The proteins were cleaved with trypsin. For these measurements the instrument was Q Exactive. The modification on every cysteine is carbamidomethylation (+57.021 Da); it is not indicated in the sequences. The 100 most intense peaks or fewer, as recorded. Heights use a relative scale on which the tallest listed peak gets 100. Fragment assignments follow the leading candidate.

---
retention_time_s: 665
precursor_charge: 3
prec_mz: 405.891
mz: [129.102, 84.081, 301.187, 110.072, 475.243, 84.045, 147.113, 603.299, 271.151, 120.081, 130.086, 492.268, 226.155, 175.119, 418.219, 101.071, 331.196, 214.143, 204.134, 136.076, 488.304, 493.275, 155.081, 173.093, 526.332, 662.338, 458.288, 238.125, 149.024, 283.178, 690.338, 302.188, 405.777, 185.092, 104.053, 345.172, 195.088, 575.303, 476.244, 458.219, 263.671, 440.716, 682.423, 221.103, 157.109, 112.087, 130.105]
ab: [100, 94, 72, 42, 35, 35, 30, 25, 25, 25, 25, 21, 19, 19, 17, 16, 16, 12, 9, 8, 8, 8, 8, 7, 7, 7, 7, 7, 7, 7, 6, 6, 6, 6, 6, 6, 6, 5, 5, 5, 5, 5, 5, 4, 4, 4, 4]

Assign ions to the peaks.
147.113 is y1; 204.134 is y2; 301.187 is y3; 526.332 is y5; 263.671 is y5++; 271.151 is b2; 418.219 is b3; 475.243 is b4; 238.125 is b4++; 603.299 is b5; 690.338 is b6; 129.102 is y1-H2O; 130.086 is y1-NH3; 283.178 is y3-H2O; 458.219 is b4-NH3; 575.303 is a5; 662.338 is a6; 84.045 is imm Q-NH3; 84.081 is imm K-NH3; 101.071 is imm Q; 112.087 is imm R-NH3; 120.081 is imm F; 130.105 is y1-H2O 13C; 302.188 is y3 13C; 476.244 is b4 13C

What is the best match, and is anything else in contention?
RNFGQSPKPGK
Confidence: 99%
Close rivals: none

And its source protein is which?
RRM domain-containing protein (DPMN_105258, A0A9D4H975), residues 47 to 57.

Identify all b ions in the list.
b2, b3, b4, b5 and b6.

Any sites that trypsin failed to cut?
The missed-cleavage count is 1, with no cut after R1.